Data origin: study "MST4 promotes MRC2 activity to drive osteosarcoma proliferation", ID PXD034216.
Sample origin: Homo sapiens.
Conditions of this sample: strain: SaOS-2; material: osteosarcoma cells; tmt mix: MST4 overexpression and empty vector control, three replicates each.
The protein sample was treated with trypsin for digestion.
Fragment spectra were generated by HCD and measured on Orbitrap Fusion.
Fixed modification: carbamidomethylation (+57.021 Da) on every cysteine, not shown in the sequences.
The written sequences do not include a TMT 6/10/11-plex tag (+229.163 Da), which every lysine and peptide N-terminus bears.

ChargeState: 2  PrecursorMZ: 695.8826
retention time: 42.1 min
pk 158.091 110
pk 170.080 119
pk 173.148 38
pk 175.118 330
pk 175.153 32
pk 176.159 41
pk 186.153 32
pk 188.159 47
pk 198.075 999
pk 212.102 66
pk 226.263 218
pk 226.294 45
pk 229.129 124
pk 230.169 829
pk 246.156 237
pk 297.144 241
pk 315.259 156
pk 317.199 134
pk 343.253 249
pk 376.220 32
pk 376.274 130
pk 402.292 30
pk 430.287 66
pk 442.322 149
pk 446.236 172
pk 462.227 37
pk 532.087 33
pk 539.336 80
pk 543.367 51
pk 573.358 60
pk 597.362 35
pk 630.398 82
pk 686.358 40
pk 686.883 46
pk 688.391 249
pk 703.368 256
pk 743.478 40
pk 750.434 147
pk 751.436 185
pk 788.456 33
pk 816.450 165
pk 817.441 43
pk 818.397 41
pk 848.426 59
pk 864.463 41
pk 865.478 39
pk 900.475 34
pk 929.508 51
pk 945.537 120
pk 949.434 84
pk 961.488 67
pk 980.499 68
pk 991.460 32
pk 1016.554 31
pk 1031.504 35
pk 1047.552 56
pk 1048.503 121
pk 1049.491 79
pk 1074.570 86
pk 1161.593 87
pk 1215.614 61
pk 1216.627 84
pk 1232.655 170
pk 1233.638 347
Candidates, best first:
* LVMDQISEAR: very high, 99%
Chemical formula: C56[13C]4H104N15[15N]O19S; Precursor error: +1.3 ppm; Matched intensity: 42%; Bonds covered: 9 of 9; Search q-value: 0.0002; Species: Homo sapiens
Labelled peaks: 230.17 (whole tag); 175.12 (y1); 703.37 (y6); 343.25 (b1); 688.39 (b4); 246.16 (y2); 816.45 (b5); 315.26 (a1); 442.32 (b2); 229.13 (y2-NH3); 1048.50 (y9); 158.09 (y1-NH3); 949.43 (y8); 1216.63 (b9); 573.36 (b3); 686.88 (prec-H2O^2); 818.40 (y7); 686.36 (y6-NH3); 462.23 (y4); 1016.55 (b7)